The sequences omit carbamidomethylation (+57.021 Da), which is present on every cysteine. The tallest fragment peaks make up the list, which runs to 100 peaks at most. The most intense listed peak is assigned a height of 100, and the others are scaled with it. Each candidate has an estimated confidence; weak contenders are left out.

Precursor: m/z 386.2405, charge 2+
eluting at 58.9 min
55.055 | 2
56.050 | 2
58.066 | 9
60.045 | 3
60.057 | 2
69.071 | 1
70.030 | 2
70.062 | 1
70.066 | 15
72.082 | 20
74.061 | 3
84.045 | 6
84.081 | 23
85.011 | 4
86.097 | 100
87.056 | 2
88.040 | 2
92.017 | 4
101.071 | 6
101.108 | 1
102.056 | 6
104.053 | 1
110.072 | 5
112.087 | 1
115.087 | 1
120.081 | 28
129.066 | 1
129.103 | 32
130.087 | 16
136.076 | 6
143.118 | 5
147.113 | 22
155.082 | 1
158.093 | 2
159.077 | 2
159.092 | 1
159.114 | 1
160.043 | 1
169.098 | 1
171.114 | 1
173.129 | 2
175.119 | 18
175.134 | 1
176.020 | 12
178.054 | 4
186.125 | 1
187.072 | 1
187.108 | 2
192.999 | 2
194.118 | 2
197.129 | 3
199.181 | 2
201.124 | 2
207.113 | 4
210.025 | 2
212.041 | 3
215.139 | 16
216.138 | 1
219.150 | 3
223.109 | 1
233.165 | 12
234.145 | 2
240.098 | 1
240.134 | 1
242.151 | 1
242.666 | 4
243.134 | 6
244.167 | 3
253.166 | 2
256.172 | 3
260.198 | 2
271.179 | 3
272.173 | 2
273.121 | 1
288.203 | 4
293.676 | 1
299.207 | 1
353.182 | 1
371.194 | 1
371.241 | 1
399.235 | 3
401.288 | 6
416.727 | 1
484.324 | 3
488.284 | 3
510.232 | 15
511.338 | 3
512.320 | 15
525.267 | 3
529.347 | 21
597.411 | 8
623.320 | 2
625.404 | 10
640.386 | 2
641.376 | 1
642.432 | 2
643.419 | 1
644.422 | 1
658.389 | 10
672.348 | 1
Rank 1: EIGALIR
Confidence in the match: low, 45%
Close rivals: EIGALLR [low, 45%]
Fragment matches for the leading candidate: 175.119 [y1+], 288.203 [y2+], 401.288 [y3+], 529.347 [y5+], 642.432 [y6+], 243.134 [b2+], 371.194 [b4+], 158.093 [y1-NH3+], 271.179 [y2-NH3+], 512.320 [y5-NH3+], 625.404 [y6-NH3+], 353.182 [b4-H2O+], 102.056 [a1+], 215.139 [a2+], 242.151 [int(IGA)], 84.045 [imm. E-H2O], 86.097 [imm. L/I], 112.087 [imm. R-NH3]

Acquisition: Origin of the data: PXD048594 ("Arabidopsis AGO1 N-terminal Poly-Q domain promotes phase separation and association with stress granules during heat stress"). Material from Arabidopsis thaliana was analysed. The sample: material: seedlings, GFP immunoprecipitate. Cleaved with trypsin. The data come from Q Exactive Plus.